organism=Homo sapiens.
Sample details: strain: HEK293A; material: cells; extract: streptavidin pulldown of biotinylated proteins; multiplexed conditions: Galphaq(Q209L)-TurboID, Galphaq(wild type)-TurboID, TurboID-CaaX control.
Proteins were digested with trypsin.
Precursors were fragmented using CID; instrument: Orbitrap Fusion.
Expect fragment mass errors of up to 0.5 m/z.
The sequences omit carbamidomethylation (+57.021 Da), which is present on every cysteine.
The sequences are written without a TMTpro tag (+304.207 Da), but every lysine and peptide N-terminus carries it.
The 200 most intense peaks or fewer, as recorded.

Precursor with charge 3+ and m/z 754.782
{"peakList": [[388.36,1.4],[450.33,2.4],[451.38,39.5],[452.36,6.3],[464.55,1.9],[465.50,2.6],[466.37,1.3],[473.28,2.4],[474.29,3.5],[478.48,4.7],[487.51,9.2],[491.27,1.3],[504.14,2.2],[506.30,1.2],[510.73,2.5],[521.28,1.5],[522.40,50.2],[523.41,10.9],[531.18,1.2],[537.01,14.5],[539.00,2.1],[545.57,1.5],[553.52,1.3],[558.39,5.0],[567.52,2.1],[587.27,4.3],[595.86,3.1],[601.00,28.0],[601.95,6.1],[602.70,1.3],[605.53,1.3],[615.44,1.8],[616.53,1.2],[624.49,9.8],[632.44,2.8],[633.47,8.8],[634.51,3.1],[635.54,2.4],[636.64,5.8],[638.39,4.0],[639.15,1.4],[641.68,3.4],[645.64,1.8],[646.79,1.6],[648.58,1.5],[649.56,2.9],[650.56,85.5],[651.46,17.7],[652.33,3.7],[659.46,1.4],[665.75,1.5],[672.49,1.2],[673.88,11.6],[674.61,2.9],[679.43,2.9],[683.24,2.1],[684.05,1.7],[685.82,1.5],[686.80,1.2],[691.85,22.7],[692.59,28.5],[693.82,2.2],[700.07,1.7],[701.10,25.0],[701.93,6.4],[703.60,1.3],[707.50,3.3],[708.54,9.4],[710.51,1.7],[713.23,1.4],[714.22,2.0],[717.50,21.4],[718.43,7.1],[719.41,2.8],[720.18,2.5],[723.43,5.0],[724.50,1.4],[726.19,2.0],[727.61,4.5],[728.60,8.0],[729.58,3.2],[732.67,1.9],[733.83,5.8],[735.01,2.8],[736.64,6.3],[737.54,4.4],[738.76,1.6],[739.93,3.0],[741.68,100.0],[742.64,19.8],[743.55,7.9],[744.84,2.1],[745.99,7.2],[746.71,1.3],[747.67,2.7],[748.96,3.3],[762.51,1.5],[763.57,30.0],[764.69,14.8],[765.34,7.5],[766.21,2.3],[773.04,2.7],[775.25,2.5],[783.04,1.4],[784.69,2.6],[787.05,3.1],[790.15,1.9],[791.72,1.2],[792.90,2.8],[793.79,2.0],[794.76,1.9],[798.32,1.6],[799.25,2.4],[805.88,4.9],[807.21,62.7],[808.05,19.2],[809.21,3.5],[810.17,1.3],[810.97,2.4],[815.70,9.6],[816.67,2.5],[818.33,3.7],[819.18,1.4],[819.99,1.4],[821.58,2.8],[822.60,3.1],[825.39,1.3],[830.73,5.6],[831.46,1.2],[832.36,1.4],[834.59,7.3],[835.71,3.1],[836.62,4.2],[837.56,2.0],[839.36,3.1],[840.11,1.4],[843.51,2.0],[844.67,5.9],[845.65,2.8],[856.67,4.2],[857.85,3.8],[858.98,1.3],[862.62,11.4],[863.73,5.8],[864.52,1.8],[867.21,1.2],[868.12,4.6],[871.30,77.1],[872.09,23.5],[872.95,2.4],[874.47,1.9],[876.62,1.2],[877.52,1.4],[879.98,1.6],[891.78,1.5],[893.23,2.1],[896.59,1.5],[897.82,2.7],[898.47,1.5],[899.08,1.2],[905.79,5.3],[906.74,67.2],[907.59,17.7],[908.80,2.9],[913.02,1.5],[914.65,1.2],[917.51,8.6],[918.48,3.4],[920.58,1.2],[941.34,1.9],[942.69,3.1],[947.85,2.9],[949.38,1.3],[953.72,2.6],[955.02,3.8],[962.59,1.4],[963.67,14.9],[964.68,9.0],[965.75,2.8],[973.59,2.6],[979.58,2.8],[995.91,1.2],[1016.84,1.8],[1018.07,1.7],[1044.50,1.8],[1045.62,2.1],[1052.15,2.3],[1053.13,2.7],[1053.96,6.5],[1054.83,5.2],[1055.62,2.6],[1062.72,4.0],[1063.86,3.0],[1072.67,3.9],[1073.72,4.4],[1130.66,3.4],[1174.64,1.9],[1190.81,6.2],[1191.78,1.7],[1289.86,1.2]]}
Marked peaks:
451.38	y1 +K
522.40	y2 +A
763.57	y4 +LQ
862.62	y5 +V
963.67	y6 +T
1062.72	y7 +V
1190.81	y8 +Q
638.39	b2 +WF
973.59	b5 +PTH
487.51	b5++
1072.67	b6 +V
537.01	b6++
601.00	b7++ +Q
701.10	b9++ +VT
807.21	b11++ +VL
871.30	b12++ +Q
906.74	b13++ +A
633.47	y3-NH3
717.50	b3-H2O
691.85	b9-H2O++
741.68	b10-H2O++
707.50	a3
650.56	y3 or b8++
452.36	y1 13C
523.41	y2 13C
634.51	y3-NH3 13C
718.43	b3-H2O 13C
863.73	y5 13C
964.68	y6 13C
1063.86	y7 13C
1191.78	y8 13C
Leading candidate: WFPTHVQVTVLQAK
Certainty: 0.99
Modifications: only the fixed ones | Elemental formula: C95[13C]14H170N22[15N]4O25 | Bonds covered: 10 of 13 | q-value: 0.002 | Organism: Homo sapiens | Neutral mass: 2261.324 Da | Residues the ladder does not order: W1-F2, P3-H5